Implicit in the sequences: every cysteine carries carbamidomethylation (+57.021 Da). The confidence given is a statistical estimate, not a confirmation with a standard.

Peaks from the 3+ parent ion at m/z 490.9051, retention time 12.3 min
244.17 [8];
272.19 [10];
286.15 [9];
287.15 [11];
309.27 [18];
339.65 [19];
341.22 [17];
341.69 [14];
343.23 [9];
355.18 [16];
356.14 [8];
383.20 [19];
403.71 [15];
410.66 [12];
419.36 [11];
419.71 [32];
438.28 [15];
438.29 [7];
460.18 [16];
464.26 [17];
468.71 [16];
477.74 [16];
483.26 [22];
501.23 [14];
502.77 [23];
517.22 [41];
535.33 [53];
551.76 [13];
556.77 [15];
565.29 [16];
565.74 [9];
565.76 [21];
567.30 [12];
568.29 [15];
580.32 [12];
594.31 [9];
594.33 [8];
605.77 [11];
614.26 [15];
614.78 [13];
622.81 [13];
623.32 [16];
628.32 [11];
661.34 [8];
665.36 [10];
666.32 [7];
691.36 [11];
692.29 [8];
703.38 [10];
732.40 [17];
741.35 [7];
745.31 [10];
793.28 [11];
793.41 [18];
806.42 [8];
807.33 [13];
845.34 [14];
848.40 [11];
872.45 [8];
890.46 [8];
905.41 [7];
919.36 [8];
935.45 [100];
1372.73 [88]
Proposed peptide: RES(ph)KPEEPPPPK, probability 99%
Chemical formula: C61H100N17O23P
Precursor error: +1.3 ppm
Backbone bonds with an ion: 8 of 11
Source protein: Menin (MEN1, O00255)
Taxon: Homo sapiens
Residues whose order the peaks leave open: R1-E2, S3-K4, P11-K12
Labelled peaks: 244.17: y2; 286.15: b2; 339.65: b5++; 341.22: y3; 355.18: b6-H3PO4++; 356.14: int PEE; 419.71: b7-H3PO4++; 438.28: y4; 460.18: b7-NH3++; 483.26: b4-H3PO4; 517.22: b8++; 535.33: y5; 565.29: b10-H3PO4++; 565.76: b9++; 580.32: b5-H3PO4; 605.77: b10-NH3++; 614.26: b10++; 793.41: y7; 807.33: b6; 872.45: y8-H2O; 890.46: y8; 919.36: b7-NH3; 935.45: b8-H3PO4

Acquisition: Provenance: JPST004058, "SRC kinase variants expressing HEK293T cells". Sample organism: Homo sapiens. HEK293T cells expressing GFP-fused SRC kinase domain variants were compared with GFP-only control cells. Phosphopeptides were enriched and analysed by phosphoproteomics to study the effects of the variants. Sample details: strain: HEK293T; material: cell lysate; extract: TiO2 phosphopeptide enrichment. The protease here was trypsin.